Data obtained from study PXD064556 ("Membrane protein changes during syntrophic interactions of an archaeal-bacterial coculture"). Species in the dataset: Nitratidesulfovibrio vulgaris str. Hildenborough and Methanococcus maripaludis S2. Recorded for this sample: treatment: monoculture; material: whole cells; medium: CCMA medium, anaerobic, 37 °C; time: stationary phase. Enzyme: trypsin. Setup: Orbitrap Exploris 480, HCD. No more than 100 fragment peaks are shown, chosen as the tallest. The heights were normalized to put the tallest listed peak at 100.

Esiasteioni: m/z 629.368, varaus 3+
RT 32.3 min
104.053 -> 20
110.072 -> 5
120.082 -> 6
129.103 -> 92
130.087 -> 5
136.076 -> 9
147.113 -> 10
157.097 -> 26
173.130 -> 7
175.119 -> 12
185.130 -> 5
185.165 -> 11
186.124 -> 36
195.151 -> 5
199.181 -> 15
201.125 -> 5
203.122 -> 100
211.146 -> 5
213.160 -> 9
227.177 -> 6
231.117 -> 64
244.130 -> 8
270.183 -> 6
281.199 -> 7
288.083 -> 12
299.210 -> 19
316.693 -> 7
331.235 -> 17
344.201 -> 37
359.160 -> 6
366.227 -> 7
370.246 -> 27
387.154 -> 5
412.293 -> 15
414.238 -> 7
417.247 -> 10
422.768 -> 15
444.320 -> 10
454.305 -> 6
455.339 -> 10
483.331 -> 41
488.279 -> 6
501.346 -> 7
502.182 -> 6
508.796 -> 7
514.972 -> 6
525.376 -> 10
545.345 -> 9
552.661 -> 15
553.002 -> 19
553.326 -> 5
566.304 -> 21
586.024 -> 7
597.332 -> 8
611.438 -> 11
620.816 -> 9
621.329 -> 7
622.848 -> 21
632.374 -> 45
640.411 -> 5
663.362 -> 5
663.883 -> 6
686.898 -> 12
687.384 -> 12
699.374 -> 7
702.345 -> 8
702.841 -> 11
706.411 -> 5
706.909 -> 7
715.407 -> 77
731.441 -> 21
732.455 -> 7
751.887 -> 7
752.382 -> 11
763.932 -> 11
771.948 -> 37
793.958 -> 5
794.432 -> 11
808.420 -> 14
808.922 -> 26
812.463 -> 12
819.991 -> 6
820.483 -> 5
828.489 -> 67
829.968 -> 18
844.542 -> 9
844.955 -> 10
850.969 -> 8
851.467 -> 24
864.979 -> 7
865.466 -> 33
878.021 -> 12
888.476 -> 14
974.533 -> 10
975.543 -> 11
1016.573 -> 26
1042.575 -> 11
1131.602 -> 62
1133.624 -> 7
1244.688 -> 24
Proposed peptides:
1) MVLIGKIN[Deamidated]GDIVSKLER: firm
PTMs: deamidation on N8
Bonds covered: 14 of 16
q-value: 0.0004
Protein: Acetylglutamate kinase (argB, Q6M154)
Location: 97-113
Observed mass: 1885.082 Da
Assigned peaks: a2 = 203.122 | y13²⁺ = 715.407 | y15²⁺ = 828.489 | b2 = 231.117 | y10 = 1131.602 | y5 = 632.374 | y14²⁺ = 771.948 | b3 = 344.201 | GK internal = 186.124 | y9 = 1016.573 | y11 = 1244.688 | y10²⁺ = 566.304 | y11²⁺ = 622.848 | y6 = 731.441 | Imm-M = 104.053 | IGK internal = 299.210 | y15³⁺ = 552.661 | LI-CO internal = 199.181 | y7²⁺ = 422.768 | LIGK internal = 412.293 | y12²⁺ = 686.898 | y1 = 175.119 | y16²⁺ = 878.021 | N[Deamidated]GD internal = 288.083 | VL-CO internal = 185.165 | y3 = 417.247 | y4 = 545.345 | VL internal = 213.160 | y6²⁺ = 366.227 | GKIN[Deamidated] internal = 414.238 | y9²⁺ = 508.796 | y5²⁺ = 316.693 | y14³⁺ = 514.972 | LI internal = 227.177